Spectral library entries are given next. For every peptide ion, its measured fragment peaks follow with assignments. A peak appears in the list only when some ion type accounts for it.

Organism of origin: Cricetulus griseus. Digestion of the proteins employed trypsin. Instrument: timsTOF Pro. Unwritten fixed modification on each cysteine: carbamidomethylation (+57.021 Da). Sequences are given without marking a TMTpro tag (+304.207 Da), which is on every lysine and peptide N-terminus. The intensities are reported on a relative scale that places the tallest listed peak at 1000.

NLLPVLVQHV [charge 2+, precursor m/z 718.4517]
110.073,920 imm H
255.144,108 y2
366.175,85 y3-NH3
419.257,90 b1
504.344,83 a2
532.342,274 b2
595.346,71 y5
617.429,83 a3
645.424,1000 b3
709.931,130 precursor-NH3(2+)
742.481,232 b4
791.469,96 y7
841.547,413 b5
954.633,254 b6
1053.693,157 b7
1181.757,125 b8
Estimated probability: 99%

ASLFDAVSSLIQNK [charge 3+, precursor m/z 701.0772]
120.082,1000 imm F
235.109,25 internal FD-CO
263.104,56 internal FD
305.213,54 intact tag
338.703,24 y3-NH3(2+)
451.318,155 y1
463.282,118 b2
558.358,69 b3-H2O
565.361,309 y2
576.365,640 b3
675.413,27 y3-H2O
676.393,238 y3-NH3
693.420,340 y3
723.434,189 b4
789.479,30 y4-NH3
806.505,208 y4
838.461,756 b5
909.498,736 b6
919.594,21 y5
1008.568,105 b7
1164.619,48 b9-H2O
Estimated probability: 99%

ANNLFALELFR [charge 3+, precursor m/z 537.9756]
120.082,1000 imm F
175.122,95 y1
314.168,21 internal ALE
348.257,20 a1
376.253,62 b1
435.275,35 y3
461.241,13 internal FALE
462.294,40 a2
490.293,172 b2
547.293,12 y4-NH3
564.312,61 y4
576.342,98 a3
587.304,25 b3-NH3
604.335,425 b3
677.394,53 y5
689.420,20 a4
717.418,18 b4
748.433,192 y6
895.498,110 y7
Estimated probability: 99%

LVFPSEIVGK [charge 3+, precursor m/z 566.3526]
120.082,1000 imm F
390.304,152 a1
418.298,416 b1
451.320,110 y1
489.372,73 a2
508.341,381 y2
517.366,702 b2
607.406,170 y3
636.436,110 a3
664.431,715 b3
720.487,33 y4
830.509,71 b5-H2O
848.518,61 b5
949.561,44 a6
977.570,67 b6
Estimated probability: 99%